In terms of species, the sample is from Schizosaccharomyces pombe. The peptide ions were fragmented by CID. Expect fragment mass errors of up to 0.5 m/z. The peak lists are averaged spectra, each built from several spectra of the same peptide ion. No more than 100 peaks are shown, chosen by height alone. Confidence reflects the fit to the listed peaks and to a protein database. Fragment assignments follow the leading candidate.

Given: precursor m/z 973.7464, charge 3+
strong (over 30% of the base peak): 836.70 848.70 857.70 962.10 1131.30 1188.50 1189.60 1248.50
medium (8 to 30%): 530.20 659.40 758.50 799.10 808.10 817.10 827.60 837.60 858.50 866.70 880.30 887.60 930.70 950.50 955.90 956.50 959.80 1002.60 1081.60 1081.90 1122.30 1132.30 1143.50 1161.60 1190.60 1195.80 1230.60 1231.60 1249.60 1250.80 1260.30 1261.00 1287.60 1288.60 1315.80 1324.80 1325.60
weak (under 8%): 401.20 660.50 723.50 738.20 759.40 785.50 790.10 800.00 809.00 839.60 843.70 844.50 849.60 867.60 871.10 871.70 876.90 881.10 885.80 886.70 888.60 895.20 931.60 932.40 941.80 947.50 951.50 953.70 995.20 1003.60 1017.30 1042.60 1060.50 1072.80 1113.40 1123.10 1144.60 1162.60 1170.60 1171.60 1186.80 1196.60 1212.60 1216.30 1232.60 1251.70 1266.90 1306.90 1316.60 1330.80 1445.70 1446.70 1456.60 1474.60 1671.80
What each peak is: y3 +EPR at 401.20 | y4 +E at 530.20 | y5 +E at 659.40 | y6 +V at 758.50 | y7 +E at 887.60 | y8 +D at 1002.60 | y10 +GE at 1188.50 | y11 +V at 1287.60 | y13 +GT at 1445.70 | y13++ at 723.50 | y15 +PE at 1671.80 | y15++ at 836.70 | y16++ +S at 880.30 | y17++ +T at 930.70 | y18++ +E at 995.20 | y22++ at 1216.30 | b9 at 1060.50 | b10 +T at 1161.60 | b11 +S at 1248.50 | b13 +PE at 1474.60 | b15++ +GT at 817.10 | b16++ +V at 866.70 | b18++ +GE at 959.80 | b20++ +DE at 1081.90 | b22++ +VE at 1195.80 | b23++ +E at 1260.30 | b24++ +E at 1324.80 | y9-H2O at 1113.40 | y10-H2O at 1170.60 | y15-H2O++ at 827.60 | b10-H2O at 1143.50 | b11-H2O at 1230.60 | b13-H2O at 1456.60 | b15-H2O++ at 808.10 | b16-H2O++ at 857.70 | b18-H2O++ at 950.50 | b24-H2O++ at 1315.80 | y9 or b21++ at 1131.30 | y5 iso1 at 660.50 | y7 iso1 at 888.60 | y8 iso1 at 1003.60 | b10-H2O iso1 at 1144.60 | b10 iso1 at 1162.60 | y10-H2O iso1 at 1171.60 | y10 iso1 at 1189.60 | b11-H2O iso1 at 1231.60 | b11 iso1 at 1249.60 | y11 iso1 at 1288.60 | y13 iso1 at 1446.70
Peptide call: EEETNRGDETSPEGTVGEDEVEEEPR - confident, 99%
Modified residues: none
Formula: C115H179N33O56
Theoretical neutral mass: 2918.2173 Da
Bonds covered: 15 of 25
Organism: Schizosaccharomyces pombe
Residues the ladder does not order: E1-T4, N5-D8, P12-E13, G14-T15, G17-E18, P25-R26